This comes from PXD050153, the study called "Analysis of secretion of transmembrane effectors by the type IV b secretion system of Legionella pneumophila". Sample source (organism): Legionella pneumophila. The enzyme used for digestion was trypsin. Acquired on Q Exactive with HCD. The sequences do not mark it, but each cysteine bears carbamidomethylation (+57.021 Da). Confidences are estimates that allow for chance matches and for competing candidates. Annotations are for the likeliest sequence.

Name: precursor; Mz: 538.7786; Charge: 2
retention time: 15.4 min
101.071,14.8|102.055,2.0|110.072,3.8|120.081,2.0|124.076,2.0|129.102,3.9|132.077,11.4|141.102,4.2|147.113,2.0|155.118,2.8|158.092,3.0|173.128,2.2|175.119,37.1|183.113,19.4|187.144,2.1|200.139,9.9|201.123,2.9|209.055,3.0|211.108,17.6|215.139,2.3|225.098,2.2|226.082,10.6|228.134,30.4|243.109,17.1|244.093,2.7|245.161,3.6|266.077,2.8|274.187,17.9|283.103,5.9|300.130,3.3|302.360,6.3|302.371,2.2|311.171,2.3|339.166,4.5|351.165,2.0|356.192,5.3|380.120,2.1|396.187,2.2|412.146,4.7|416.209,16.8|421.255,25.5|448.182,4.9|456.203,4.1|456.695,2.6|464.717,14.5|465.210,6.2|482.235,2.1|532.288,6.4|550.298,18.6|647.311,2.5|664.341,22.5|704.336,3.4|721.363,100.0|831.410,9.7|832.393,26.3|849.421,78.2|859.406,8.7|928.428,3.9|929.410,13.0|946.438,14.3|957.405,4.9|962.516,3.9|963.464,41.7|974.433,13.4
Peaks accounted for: 721.363: y6; 849.421: y7; 963.464: y8; 175.119: y1; 228.134: b2; 832.393: y7-NH3; 421.255: y3; 664.341: y5; 550.298: y4; 274.187: y2; 211.108: b2-NH3; 243.109: NQ internal; 416.209: y7-H2O^2; 101.071: Q immonium; 946.438: y8-NH3; 226.082: NE-H2O internal; 200.139: a2; 831.410: y7-H2O; 532.288: y4-H2O; 356.192: b3; 448.182: GNEF internal; 339.166: b3-NH3; 704.336: y6-NH3; 300.130: NQG internal; 158.092: y1-NH3; 244.093: NE internal; 647.311: y5-NH3; 396.187: b4-NH3; 482.235: y8^2; 102.055: E immonium; 120.081: F immonium
Call: INQGNEFVR, confident
Elemental formula: C46H73N15O15
Calculated mass: 1075.5411 Da
Share of listed intensity explained: 76%
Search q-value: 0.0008
Observed mass: 1075.543 Da